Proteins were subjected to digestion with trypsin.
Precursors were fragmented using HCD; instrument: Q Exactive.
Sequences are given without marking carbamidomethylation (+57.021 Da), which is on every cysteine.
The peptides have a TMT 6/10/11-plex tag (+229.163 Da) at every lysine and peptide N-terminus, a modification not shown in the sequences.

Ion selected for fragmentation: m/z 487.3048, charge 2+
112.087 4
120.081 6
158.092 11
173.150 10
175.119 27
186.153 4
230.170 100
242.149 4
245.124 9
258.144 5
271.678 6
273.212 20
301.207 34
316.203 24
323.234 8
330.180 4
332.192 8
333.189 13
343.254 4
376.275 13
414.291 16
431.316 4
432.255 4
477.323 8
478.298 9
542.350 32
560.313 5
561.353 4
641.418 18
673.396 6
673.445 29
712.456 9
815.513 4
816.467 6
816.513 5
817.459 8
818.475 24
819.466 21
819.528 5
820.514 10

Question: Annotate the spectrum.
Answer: 175.119 [y1 +R] | 333.189 [y3 +AS] | 432.255 [y4 +V] | 560.313 [y5 +Q] | 673.396 [y6 +I] | 301.207 [b1 +A] | 414.291 [b2 +I] | 542.350 [b3 +Q] | 641.418 [b4 +V] | 712.456 [b5 +A] | 158.092 [y1-NH3] | 245.124 [y2-NH3] | 273.212 [a1] | 478.298 [precursor-H2O(2+)] | 258.144 [int. VAS] | 112.087 [immonium R-NH3] | 230.170 [whole tag]

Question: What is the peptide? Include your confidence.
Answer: AIQVASR - 99%

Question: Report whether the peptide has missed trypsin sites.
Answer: None present.

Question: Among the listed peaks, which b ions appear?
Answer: b1, b2, b3, b4 and b5.

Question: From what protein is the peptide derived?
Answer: Pleckstrin (Plek, Q4KM33), residues 341 to 347.

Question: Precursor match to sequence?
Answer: With a calculated m/z of 487.3032, the error comes to +3.2 ppm.